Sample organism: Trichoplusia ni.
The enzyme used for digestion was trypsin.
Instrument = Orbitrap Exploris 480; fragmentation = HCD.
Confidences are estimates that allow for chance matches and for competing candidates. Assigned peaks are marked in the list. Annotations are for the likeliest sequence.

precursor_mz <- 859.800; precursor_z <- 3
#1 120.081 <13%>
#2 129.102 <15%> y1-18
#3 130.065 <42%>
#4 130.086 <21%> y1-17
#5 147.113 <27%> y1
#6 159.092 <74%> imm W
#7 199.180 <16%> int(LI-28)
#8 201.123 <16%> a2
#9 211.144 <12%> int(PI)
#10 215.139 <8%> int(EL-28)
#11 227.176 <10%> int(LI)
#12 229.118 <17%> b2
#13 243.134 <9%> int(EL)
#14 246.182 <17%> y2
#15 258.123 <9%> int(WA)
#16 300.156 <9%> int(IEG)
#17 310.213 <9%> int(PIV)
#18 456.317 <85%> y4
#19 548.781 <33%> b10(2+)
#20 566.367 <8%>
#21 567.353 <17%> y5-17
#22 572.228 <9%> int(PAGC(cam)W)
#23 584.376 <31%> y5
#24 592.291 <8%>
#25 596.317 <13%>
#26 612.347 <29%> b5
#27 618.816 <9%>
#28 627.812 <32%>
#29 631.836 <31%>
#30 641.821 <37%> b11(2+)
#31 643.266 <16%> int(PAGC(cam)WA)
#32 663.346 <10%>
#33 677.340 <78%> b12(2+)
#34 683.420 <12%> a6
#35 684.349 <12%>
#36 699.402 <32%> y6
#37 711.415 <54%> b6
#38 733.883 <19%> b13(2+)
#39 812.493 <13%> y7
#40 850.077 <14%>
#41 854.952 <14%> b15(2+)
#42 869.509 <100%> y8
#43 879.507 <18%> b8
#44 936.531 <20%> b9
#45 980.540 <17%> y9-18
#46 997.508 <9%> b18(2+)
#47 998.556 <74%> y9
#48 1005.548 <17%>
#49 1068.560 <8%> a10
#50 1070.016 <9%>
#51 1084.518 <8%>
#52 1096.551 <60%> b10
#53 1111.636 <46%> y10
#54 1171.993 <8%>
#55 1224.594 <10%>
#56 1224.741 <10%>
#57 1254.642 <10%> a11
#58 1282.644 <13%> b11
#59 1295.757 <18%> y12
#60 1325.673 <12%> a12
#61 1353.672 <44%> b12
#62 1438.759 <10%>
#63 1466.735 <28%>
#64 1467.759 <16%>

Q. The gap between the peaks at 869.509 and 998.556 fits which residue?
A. Gap: 129.047 | Match: glutamate (E) | Residue mass: 129.043

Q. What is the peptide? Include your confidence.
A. VELNRVPAGC(cam)WALIEGIDQPIVK
Probability: 0.99

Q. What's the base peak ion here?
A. Peak at m/z 869.509, assigned y8: the last 8 residues (GIDQPIVK), charge 1+.

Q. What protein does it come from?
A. 116 kDa U5 small nuclear ribonucleoprotein component (LOC113494621, A0A7E5VKK1), residues 557 to 579.